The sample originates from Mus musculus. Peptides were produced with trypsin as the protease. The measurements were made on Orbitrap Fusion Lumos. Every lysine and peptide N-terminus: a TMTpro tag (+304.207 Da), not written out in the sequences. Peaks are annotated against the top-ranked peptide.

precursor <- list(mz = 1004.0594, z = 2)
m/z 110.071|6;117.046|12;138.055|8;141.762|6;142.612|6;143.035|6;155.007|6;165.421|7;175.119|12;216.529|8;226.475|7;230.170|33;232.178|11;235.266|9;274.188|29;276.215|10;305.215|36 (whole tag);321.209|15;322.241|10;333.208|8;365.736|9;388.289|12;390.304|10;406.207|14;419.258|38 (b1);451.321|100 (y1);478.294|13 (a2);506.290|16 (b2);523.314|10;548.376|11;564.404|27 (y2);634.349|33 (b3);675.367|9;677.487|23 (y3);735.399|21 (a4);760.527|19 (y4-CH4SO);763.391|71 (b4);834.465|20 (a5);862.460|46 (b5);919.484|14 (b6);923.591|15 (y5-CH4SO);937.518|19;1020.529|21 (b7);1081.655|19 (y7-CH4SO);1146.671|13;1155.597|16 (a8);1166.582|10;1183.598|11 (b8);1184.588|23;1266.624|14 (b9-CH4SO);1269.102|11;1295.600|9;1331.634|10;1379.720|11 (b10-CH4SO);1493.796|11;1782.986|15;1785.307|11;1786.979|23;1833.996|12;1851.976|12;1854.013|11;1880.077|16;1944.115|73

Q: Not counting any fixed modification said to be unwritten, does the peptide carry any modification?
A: Yes, the peptide has oxidation on M9.

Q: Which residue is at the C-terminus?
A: Residue: lysine (K).

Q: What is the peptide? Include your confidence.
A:
#1 NSQEVGTYM[Oxidation]LLK (confidence 0.99)

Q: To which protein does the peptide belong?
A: Alanine--glyoxylate aminotransferase 2, mitochondrial (Agxt2, Q3UEG6), residues 405 to 416.

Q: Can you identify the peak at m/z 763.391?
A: The peak at m/z 763.391 is the ion b4, which here means the first 4 residues (NSQE), charge 1+.